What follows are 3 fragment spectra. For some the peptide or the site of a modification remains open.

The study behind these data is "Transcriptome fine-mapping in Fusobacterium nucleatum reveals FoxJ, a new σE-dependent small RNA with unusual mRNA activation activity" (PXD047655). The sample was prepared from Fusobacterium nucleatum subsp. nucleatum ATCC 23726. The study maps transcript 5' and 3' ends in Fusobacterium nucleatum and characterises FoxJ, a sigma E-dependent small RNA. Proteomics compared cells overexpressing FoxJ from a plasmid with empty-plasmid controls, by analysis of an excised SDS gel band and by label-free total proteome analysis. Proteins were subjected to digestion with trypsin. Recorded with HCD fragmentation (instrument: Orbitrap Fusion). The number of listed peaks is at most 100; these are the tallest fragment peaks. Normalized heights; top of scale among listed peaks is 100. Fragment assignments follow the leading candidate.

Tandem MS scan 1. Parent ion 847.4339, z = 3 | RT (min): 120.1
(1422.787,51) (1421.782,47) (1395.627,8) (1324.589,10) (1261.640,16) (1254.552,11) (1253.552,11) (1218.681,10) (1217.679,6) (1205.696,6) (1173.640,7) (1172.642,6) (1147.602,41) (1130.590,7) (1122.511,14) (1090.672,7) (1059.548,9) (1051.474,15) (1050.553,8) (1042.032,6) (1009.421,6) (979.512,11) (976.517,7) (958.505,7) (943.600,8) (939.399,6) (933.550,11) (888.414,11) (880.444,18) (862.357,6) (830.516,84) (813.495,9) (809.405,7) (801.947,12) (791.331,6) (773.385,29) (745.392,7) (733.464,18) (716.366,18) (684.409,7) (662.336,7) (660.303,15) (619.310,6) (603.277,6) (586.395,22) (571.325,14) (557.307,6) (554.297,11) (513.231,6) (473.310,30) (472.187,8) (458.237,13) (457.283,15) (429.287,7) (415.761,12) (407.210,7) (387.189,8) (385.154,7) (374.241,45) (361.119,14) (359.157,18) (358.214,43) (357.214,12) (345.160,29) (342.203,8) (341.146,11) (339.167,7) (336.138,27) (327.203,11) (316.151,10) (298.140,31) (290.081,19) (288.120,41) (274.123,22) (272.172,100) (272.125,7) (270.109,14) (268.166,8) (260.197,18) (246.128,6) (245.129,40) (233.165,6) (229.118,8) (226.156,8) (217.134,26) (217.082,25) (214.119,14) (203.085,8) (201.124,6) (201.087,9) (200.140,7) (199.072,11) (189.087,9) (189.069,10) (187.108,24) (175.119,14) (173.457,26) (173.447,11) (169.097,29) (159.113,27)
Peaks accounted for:
ion	m/z
y2 +LK	260.197
y3 +N	374.241
y4 +V	473.310
y5 +L	586.395
y6 +F	733.464
y7 +P	830.516
y7^2+	415.761
y8 +I	943.600
y9 +F	1090.672
y10 +D	1205.696
y14^2+	801.947
y17^2+ +AYD	976.517
y18^2+ +M	1042.032
b2 +VS	187.108
b3 +E	316.151
b4 +A	387.189
b7 +AMA	660.303
y3-17	357.214
y7-17	813.495
b2-18	169.097
b3-18	298.140
a2	159.113
DGP internal	270.109
EAA internal	272.125
AAM internal	274.123
SEA internal	288.120
LVN internal	327.203
AAMA internal	345.160
FIP internal	358.214
KDD internal	359.157
PFLV internal	457.283
PFLVN internal	571.325
PKDDF internal	603.277
PFLVNL internal	684.409
PKDDFI internal	716.366
Plausible peptides: {"VSEAAMAYDGPKDDFIPFLVNLK": "near certain, 99%"}

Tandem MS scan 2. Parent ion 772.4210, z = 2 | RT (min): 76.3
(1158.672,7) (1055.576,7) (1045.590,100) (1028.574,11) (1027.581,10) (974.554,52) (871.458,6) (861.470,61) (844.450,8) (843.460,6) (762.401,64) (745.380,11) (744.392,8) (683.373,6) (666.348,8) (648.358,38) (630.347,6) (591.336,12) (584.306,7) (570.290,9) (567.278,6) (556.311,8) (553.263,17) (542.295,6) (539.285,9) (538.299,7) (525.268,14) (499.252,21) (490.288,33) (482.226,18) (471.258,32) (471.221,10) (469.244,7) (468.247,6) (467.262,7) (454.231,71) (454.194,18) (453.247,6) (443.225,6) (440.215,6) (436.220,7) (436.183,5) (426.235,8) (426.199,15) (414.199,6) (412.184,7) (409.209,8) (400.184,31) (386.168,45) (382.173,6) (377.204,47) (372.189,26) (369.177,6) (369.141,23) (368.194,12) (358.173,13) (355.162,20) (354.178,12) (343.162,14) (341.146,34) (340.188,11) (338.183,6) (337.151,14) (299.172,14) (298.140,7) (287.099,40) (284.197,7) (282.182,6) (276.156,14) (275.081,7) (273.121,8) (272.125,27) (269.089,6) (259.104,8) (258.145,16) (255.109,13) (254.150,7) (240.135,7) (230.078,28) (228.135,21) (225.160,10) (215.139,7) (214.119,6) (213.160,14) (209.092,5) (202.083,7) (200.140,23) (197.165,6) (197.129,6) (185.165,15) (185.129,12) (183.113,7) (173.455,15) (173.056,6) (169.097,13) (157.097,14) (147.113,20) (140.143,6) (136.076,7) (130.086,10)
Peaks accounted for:
ion	m/z
y1 +K	147.113
y2 +E	276.156
y3 +T	377.204
y4 +L	490.288
y5 +T	591.336
y6 +G	648.358
y7 +N	762.401
y8 +V	861.470
y9 +L	974.554
y10 +A	1045.590
y11 +I	1158.672
b2 +VG	157.097
b3 +D	272.125
b4 +N	386.168
b5 +I	499.252
b6 +A	570.290
b7 +L	683.373
y1-17	130.086
y2-18	258.145
y6-18	630.347
y7-18	744.392
y7-17	745.380
y8-18	843.460
y8-17	844.450
y10-18	1027.581
y10-17	1028.574
b4-17	369.141
b5-17	482.226
b6-17	553.263
b7-17	666.348
a4	358.173
a5	471.258
a6	542.295
GD internal	173.056
IA internal	185.129
LV-28 internal	185.165
TL-18 internal	197.129
NI-28 internal	200.140
DN-28 internal	202.083
LV internal	213.160
VN internal	214.119
TL internal	215.139
NI internal	228.135
DN internal	230.078
NGT-18 internal	255.109
NGT internal	273.121
ALV internal	284.197
GDN internal	287.099
NIA internal	299.172
DNI internal	343.162
VNGT internal	372.189
GDNI internal	400.184
DNIA internal	414.199
Plausible peptides: {"VGDNIALVNGTLTEK": "near certain, 99%"}

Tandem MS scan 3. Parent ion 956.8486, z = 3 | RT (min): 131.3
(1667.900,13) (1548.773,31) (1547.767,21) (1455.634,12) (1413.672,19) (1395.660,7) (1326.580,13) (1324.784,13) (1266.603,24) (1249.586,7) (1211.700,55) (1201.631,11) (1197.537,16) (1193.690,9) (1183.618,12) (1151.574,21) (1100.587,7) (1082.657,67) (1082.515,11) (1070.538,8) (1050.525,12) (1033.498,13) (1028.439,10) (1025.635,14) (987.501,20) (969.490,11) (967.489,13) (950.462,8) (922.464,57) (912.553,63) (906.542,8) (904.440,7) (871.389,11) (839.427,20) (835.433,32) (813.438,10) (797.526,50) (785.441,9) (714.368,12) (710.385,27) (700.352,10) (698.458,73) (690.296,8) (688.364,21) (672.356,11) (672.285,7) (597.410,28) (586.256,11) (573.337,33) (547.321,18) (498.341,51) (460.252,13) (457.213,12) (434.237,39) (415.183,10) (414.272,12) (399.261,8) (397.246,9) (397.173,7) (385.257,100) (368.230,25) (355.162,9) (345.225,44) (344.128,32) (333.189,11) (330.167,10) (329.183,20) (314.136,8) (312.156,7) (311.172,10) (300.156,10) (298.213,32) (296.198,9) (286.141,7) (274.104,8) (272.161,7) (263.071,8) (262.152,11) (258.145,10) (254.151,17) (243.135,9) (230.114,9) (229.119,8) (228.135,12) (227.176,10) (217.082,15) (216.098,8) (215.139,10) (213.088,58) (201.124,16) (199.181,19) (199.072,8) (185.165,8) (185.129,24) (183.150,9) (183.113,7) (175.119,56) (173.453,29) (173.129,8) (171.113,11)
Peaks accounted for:
ion	m/z
y1 +R	175.119
y3 +PI	385.257
y4 +I	498.341
y5 +V	597.410
y6 +T	698.458
y7 +V	797.526
y8 +D	912.553
y9 +L	1025.635
y10 +G	1082.657
y11 +E	1211.700
y12 +I	1324.784
y15 +PDM	1667.900
b2 +IA	185.129
b3 +I	298.213
b8	785.441
b10 +SD	987.501
b11 +L	1100.587
b12 +T	1201.631
y3-17	368.230
y11-18	1193.690
b10-18	969.490
b12-18	1183.618
DSA internal	274.104
GLD internal	286.141
IEG internal	300.156
LTD-18 internal	312.156
TPD internal	314.136
LTD internal	330.167
PDM internal	344.128
AILT internal	399.261
EGLD internal	415.183
PDMI internal	457.213
PDMIE internal	586.256
Plausible peptides: {"IAILTDSASDLTPDMIEGLDVTVIPIR": "toss-up, 50%", "IAILTDSASDITPDMIEGLDVTVIPIR": "toss-up, 50%"}
Leucine and isoleucine cannot be told apart here.
Probably co-isolated: VGDTVEVLITGLSEEEDDQEYITASR, 3+, precursor 956.79. Ions: y2 262.152, y3 333.189, y4 434.237, y5 547.321, b7 700.352, y6 710.385, b8 813.438, y7 839.427, y8 967.489, y9 1082.515, y10 1197.537, y11 1326.580, y12 1455.634